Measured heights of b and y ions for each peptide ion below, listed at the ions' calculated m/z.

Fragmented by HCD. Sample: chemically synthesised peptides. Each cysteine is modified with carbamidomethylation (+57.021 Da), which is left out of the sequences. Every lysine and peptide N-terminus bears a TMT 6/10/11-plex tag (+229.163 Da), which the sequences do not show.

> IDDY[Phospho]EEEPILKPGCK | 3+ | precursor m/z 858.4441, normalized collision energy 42
(343.254,17%) <b1+>; (376.276,33%) <y1+>; (458.281,24%) <b2+>; (524.323,10%) <y5++>; (536.306,7%) <y2+>; (573.308,36%) <b3+>;
(580.865,6%) <y6++>; (593.328,11%) <y3+>; (685.933,11%) <y8++>; (690.381,100%) <y4+>; (816.338,7%) <b4+>; (942.476,3%) <b11++>;
(945.380,11%) <b5+>; (1047.639,9%) <y5+>; (1074.423,12%) <b6+>; (1160.723,5%) <y6+>; (1203.466,19%) <b7+>; (1300.518,3%) <b8+>;
(1413.602,5%) <b9+>

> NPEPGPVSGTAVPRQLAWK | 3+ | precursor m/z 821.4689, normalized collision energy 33
(344.213,100%) <b1+>; (376.276,16%) <y1+>; (441.266,3%) <b2+>; (562.355,8%) <y2+>; (564.348,9%) <y7++>; (570.308,52%) <b3+>;
(613.882,1%) <y8++>; (633.392,5%) <y3+>; (649.401,3%) <y9++>; (667.361,2%) <b4+>; (699.925,1%) <y10++>; (724.383,5%) <b5+>;
(728.435,5%) <y11++>; (746.476,3%) <y4+>; (771.951,9%) <y12++>; (794.936,7%) <b14++>; (858.965,2%) <b15++>; (870.012,8%) <y14++>;
(874.535,4%) <y5+>; (898.523,7%) <y15++>; (920.504,5%) <b7+>; (947.049,96%) <y16++>; (951.026,3%) <b17++>; (1007.536,1%) <b8+>;
(1011.570,5%) <y17++>; (1044.065,3%) <b18++>; (1060.097,62%) <y18++>; (1127.689,5%) <y7+>; (1236.642,2%) <b11+>; (1335.711,3%) <b12+>

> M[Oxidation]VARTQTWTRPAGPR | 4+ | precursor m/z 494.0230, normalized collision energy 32
(249.145,25%) <y5++>; (466.763,12%) <b6++>; (470.759,25%) <y8++>; (476.274,12%) <b2+>; (492.936,38%) <b10+++>; (497.283,100%) <y5+>;
(517.287,12%) <b7++>; (521.283,25%) <y9++>; (532.962,25%) <y14+++>; (567.973,25%) <b13+++>; (585.312,100%) <y10++>; (635.836,38%) <y11++>

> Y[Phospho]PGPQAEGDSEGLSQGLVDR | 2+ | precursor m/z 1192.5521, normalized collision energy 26
(175.119,34%) <y1+>; (290.146,9%) <y2+>; (389.214,5%) <y3+>; (473.200,100%) <b1+>; (559.320,8%) <y5+>; (627.274,9%) <b3+>;
(687.378,6%) <y6+>; (774.410,10%) <y7+>; (852.385,8%) <b5+>; (923.423,6%) <b6+>; (944.516,19%) <y9+>; (956.456,41%) <y19++>;
(1052.465,14%) <b7+>; (1160.591,71%) <y11+>; (1224.514,45%) <b9+>; (1332.639,12%) <y13+>; (1440.588,6%) <b11+>; (1461.682,5%) <y14+>;
(1532.719,6%) <y15+>; (1610.694,6%) <b13+>; (1911.904,34%) <y19+>

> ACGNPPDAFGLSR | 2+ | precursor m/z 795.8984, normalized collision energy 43
(175.119,56%) <y1+>; (262.151,13%) <y2+>; (301.207,52%) <b1+>; (375.235,5%) <y3+>; (432.257,14%) <y4+>; (461.238,35%) <b2+>;
(518.259,33%) <b3+>; (579.325,9%) <y5+>; (632.302,100%) <b4+>; (650.362,98%) <y6+>; (729.355,8%) <b5+>; (765.389,6%) <y7+>;
(862.442,6%) <y8+>; (941.435,15%) <b7+>; (959.495,18%) <y9+>; (1012.472,5%) <b8+>; (1130.559,4%) <y11+>; (1290.590,2%) <y12+>

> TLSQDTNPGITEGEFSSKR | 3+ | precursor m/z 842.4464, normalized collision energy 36
(175.119,35%) <y1+>; (266.692,2%) <y2++>; (310.208,4%) <y3++>; (331.218,38%) <b1+>; (353.724,5%) <y4++>; (427.258,19%) <y5++>;
(444.302,32%) <b2+>; (520.290,42%) <y7++>; (531.334,25%) <b3+>; (584.812,6%) <y8++>; (619.409,5%) <y3+>; (635.335,19%) <y9++>;
(659.393,21%) <b4+>; (691.878,7%) <y10++>; (706.441,10%) <y4+>; (720.388,2%) <y11++>; (768.915,85%) <y12++>; (774.419,75%) <b5+>;
(825.936,10%) <y13++>; (853.509,16%) <y5+>; (875.467,36%) <b6+>; (876.460,46%) <y14++>; (933.973,7%) <y15++>; (982.552,9%) <y6+>;
(989.510,100%) <b7+>; (1039.573,33%) <y7+>; (1041.519,21%) <y17++>; (1098.061,11%) <y18++>; (1143.584,25%) <b9+>; (1168.616,27%) <y8+>;
(1176.110,17%) <b18++>; (1256.668,9%) <b10+>; (1269.664,57%) <y9+>; (1382.748,17%) <y10+>; (1439.769,14%) <y11+>; (1536.822,31%) <y12+>;
(1650.865,2%) <y13+>

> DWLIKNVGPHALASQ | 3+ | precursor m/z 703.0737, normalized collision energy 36
(147.076,12%) <y1+>; (234.108,14%) <y2+>; (305.146,3%) <y3+>; (345.197,9%) <b1+>; (557.855,21%) <b5++>; (614.876,36%) <b6++>;
(644.361,11%) <b3+>; (664.411,36%) <b7++>; (692.921,100%) <b8++>; (723.378,1%) <y7+>; (741.448,7%) <b9++>; (757.445,3%) <b4+>;
(809.977,17%) <b10++>; (845.496,7%) <b11++>; (902.038,3%) <b12++>; (937.556,1%) <b13++>